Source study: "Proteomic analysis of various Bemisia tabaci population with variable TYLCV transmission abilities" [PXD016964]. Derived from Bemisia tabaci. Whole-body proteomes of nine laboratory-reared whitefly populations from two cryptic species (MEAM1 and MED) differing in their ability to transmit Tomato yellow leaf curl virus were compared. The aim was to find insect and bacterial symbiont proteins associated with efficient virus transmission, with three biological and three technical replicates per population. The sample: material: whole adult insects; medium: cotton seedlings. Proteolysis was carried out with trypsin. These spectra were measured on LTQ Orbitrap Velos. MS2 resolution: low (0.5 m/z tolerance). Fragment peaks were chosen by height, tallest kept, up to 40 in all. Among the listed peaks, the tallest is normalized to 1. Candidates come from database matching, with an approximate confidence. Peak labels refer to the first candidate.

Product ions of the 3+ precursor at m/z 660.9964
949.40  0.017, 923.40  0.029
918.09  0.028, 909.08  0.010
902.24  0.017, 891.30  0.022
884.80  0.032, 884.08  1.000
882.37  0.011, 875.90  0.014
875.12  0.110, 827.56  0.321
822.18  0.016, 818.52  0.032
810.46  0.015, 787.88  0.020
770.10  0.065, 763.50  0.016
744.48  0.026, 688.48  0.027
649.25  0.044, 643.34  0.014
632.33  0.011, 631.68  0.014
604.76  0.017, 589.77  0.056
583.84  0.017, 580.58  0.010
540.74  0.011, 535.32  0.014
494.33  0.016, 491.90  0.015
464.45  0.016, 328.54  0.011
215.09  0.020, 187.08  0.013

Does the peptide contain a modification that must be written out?
No, none.

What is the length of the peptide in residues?
Peptide length = 17 residues.

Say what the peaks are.
884.08,y15^2+
827.56,y14^2+
875.12,y15-18^2+
770.10,y13^2+
589.77,y15^3+
818.52,y14-18^2+
923.40,y8
918.09,b16^2+
688.48,y12^2+
744.48,b13^2+

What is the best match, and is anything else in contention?
DVLDYIHAMTDNVSFIK
Conf.: 99%

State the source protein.
Gelsolin-like domain-containing protein (BEMITA_LOCUS9293, A0A9P0F3M5), residues 483 to 499.

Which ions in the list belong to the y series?
y8, y12, y13, y14 and y15.

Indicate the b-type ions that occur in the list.
b13 and b16.